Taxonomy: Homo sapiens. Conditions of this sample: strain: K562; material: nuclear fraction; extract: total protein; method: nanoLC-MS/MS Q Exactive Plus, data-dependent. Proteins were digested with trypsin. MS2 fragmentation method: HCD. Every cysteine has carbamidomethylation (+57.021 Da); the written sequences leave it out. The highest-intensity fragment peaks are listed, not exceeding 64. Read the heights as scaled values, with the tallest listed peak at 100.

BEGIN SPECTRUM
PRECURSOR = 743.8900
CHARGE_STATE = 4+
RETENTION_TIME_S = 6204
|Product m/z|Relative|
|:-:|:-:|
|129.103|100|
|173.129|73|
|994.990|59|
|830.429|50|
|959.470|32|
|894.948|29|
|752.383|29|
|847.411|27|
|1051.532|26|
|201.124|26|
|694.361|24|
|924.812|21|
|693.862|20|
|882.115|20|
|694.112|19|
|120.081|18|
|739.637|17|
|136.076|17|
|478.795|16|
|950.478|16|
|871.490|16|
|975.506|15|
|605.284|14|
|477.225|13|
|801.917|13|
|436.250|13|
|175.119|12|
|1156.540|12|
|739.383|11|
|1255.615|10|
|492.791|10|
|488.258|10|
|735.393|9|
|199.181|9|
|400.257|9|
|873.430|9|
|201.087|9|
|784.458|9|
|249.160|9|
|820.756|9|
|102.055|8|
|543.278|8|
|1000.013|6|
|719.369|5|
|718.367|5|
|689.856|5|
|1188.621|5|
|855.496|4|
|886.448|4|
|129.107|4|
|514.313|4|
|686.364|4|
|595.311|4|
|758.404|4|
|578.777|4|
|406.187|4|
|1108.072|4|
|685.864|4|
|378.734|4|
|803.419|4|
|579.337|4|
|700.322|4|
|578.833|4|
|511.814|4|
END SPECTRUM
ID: SIKADDKLIAEEGVDSLNVKELQAACR
Confidence in the match: confident, 99%
Matched intensity: 68% | Precursor neutral mass: 2971.531 Da
Fragment assignments: y1 +R = 175.119, y3 +AC = 406.187, y4 +A = 477.225, y5 +Q = 605.284, y6 +L = 718.367, y7 +E = 847.411, y8 +K = 975.506, y8^2 = 488.258, y10 +NV = 1188.621, y13^2 +DSL = 752.383, y14^2 +V = 801.917, y15^2 +G = 830.429, y16^2 +E = 894.948, y17^2 +E = 959.470, y18^2 +A = 994.990, y19^2 +I = 1051.532, y20^2 +L = 1108.072, y24^3 = 882.115, y25^3 +K = 924.812, y25^4 = 693.862, b2 +SI = 201.124, b4 +KA = 400.257, b7 +DDK = 758.404, b8 +L = 871.490, b8^2 = 436.250, b9^2 +I = 492.791, b13^2 = 685.864, b14^2 +V = 735.393, y12-NH3^2 = 686.364, a2 = 173.129, parent-H2O^4 = 739.383, parent-NH3^4 = 739.637, int(AE) = 201.087, imm(E) = 102.055, y25^4 isotope = 694.112, y25^4 2nd isotope = 694.361